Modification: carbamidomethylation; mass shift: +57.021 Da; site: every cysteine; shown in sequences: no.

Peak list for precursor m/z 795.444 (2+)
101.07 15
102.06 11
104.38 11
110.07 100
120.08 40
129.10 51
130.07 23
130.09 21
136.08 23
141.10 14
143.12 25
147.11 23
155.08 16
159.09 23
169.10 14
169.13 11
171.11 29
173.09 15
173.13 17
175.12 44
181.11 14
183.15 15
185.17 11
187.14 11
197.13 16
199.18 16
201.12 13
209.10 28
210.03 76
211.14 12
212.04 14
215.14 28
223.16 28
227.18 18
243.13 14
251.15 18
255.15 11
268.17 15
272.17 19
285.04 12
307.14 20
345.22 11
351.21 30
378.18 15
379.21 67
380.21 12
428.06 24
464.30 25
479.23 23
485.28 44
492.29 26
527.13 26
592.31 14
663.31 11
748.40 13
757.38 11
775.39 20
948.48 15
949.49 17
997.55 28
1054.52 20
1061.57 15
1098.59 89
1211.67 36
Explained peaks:
y1 175.12
y2 272.17
y4 485.28
y10 997.55
y11 1098.59
y12 1211.67
b2 171.11
b4 379.21
b5 492.29
y2-NH3 255.15
a2 143.12
a4 351.21
a5 464.30
immonium H 110.07
Putative IDs:
#1 GLAHITGGGLLDNVPR (highly likely, 90%)
PTMs: none
Chemical formula: C69H116N22O21
Theoretical neutral mass: 1588.8685 Da
Cleavages seen: 7 of 15
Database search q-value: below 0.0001
Protein: Phosphoribosylformylglycinamidine cyclo-ligase (purM, Q7WG60)
Stretches of unproven order: G1-L2, A3-H4, G7-D12, N13-V14

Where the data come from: Material from Bordetella bronchiseptica was analysed. Sample conditions: material: cells; medium: Stainer-Scholte medium. For digestion, trypsin was used. Source instrument: Q Exactive.